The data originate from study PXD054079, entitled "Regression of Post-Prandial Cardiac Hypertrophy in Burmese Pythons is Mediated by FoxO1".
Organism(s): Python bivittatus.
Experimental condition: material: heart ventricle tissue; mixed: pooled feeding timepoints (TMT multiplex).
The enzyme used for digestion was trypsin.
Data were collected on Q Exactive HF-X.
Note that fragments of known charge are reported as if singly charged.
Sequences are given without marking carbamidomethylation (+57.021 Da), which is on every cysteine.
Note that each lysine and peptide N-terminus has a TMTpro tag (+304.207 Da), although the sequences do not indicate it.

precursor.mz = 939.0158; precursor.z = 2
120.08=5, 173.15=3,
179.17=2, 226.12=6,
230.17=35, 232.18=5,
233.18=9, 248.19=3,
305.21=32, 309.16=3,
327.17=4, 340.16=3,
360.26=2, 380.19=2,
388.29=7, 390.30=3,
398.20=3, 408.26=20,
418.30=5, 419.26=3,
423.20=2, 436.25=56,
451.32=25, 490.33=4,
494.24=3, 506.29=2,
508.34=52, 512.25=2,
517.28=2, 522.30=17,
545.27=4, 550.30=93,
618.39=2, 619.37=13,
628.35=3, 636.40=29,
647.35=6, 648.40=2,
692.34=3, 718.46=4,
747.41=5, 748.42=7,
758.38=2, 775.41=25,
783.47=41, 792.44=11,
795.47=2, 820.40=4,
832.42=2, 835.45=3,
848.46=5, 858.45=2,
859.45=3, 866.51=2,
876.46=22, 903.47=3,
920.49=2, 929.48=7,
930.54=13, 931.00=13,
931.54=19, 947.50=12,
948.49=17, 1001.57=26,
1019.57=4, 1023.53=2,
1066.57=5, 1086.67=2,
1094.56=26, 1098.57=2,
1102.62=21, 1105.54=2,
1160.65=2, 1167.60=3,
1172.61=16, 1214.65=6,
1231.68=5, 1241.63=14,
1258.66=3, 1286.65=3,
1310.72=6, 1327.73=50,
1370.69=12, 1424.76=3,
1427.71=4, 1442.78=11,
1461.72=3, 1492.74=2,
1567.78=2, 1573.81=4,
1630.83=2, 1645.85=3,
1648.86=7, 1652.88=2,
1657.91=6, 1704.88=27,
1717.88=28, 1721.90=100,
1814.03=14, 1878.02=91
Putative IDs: {"MNPQTAFFQGK": "secure, 99%"}
Mods: only the fixed ones | Chemical formula: C73[13C]14H135N17[15N]4O22S | Calculated monoisotopic mass: 1876.0162 Da | Backbone bonds with an ion: 10 of 10 | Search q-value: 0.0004 | Protein: Sterol carrier protein 2 (SCP2, A0A9F2WCJ2) | Neutral mass: 1876.017 Da
Assigned peaks: 120.08 is Imm-F, 226.12 is internal-PQ, 305.21 is tag ion, 309.16 is internal-PQT-H2O, 327.17 is internal-PQT, 340.16 is internal-NPQ, 398.20 is internal-PQTA, 408.26 is a_1, 423.20 is internal-FFQ, 436.25 is b_1, 451.32 is y_1, 490.33 is y_2-H2O, 494.24 is internal-AFFQ, 508.34 is y_2, 522.30 is a_2, 545.27 is internal-PQTAF, 550.30 is b_2, 618.39 is y_3-H2O, 619.37 is y_3-NH3, 636.40 is y_3, 647.35 is b_3, 692.34 is internal-PQTAFF, 747.41 is a_4, 758.38 is b_4-NH3, 775.41 is b_4, 783.47 is y_4, 848.46 is a_5, 858.45 is b_5-H2O, 876.46 is b_5, 929.48 is b_6-H2O, 930.54 is y_5, 947.50 is b_6, 1001.57 is y_6, 1066.57 is a_7, 1094.56 is b_7, 1102.62 is y_7, 1241.63 is b_8, 1310.72 is y_9-NH3, 1327.73 is y_9, 1424.76 is y_10-NH3